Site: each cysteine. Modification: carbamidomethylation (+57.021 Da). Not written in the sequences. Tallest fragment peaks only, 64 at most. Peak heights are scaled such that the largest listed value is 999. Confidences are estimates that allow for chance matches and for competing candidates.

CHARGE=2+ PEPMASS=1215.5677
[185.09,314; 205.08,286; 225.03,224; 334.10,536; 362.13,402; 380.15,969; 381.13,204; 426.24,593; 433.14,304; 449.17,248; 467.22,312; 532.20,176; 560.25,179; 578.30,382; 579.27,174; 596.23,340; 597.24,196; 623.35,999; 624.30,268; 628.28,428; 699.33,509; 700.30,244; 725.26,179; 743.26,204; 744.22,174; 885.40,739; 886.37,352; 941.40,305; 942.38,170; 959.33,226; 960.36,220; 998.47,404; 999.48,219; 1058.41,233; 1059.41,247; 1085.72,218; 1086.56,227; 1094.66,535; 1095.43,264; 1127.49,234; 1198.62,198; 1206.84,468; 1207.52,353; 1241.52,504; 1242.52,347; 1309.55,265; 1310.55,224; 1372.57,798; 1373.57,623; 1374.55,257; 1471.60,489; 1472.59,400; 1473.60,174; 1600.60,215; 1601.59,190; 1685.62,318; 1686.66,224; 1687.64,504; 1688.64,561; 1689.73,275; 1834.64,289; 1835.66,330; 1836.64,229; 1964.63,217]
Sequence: ELHSEFSEVMNEIWASDQIR[Label:13C(6)15N(4)]
Estimated probability: 99%
Elemental formula: C99[13C]6H158N24[15N]4O36S; Monoisotopic mass: 2429.1197 Da; Mass error: +0.5 ppm; Cleavages seen: 16 of 19; From protein: Trifunctional enzyme subunit alpha, mitochondrial (HADHA, P40939); Taxon: Homo sapiens; Measured neutral mass: 2429.121 Da; Order taken from the database: E1-L2, S16-D17, Q18-I19
Annotation:
380.15	b3
1372.57	y11
885.40	y7
1373.57	y11 M+1
426.24	y3
1688.64	y14 M+1
1094.66	y18^2
699.33	y6
1241.52	y10
1687.64	y14
1471.60	y12
1206.84	p-H2O^2
628.28	y5
998.47	y8
362.13	b3-H2O
1472.59	y12 M+1
578.30	b5-H2O
1207.52	p-NH3^2
886.37	y7 M+1
1242.52	y10 M+1
596.23	b5
185.09	y1
467.22	b4
941.40	b8-H2O
449.17	b4-H2O
700.30	y6 M+1
1127.49	y9
1058.41	b9
959.33	b8
225.03	b2-H2O
999.48	y8 M+1
1600.60	y13
743.26	b6
381.13	b3 M+1
1601.59	y13 M+1
725.26	b6-H2O
579.27	b5-H2O M+1
942.38	b8-H2O M+1

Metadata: Sample origin: Homo sapiens. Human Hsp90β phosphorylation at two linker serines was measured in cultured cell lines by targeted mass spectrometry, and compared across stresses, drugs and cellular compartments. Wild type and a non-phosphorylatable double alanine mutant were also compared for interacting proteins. Instrument: Orbitrap Fusion. Fragment m/z values are accurate only to about 0.5.